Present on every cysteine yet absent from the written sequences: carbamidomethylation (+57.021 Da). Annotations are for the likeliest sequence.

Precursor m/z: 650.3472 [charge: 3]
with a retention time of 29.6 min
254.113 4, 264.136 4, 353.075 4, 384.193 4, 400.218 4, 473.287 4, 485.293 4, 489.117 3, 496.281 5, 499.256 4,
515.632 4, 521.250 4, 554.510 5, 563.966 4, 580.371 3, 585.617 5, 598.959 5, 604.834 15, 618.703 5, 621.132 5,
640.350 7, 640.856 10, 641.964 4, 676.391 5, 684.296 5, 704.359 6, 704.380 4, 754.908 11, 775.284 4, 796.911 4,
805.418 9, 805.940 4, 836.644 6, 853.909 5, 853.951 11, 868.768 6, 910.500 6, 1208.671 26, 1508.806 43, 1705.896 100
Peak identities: int PTTQA = 499.256, y(11)²⁺ = 604.834, y(12)²⁺ = 640.350, y(12)²⁺+i = 640.856, y(6)-NH3 = 676.391, y(13)²⁺ = 704.380, y(14)²⁺ = 754.908, y(15)-NH3²⁺ = 796.911, y(15)²⁺ = 805.418, y(16)²⁺ = 853.951, y(11) = 1208.671, y(14) = 1508.806
Best candidate: LEPTTQAAFAEPAPRPPR, very likely, 90%
Modified residues: none; Calculated mass: 1948.0167 Da; Error: +1.6 ppm; Explained intensity: 40%; Precursor neutral mass: 1948.020 Da; Residues the ladder does not order: L1-E2, A8-R18

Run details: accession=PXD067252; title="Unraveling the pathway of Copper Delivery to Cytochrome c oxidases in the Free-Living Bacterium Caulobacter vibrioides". Species of origin: Caulobacter vibrioides NA1000. Sample details: strain: NA1000; material: whole cells. Digest: trypsin. The instrument used was timsTOF Pro.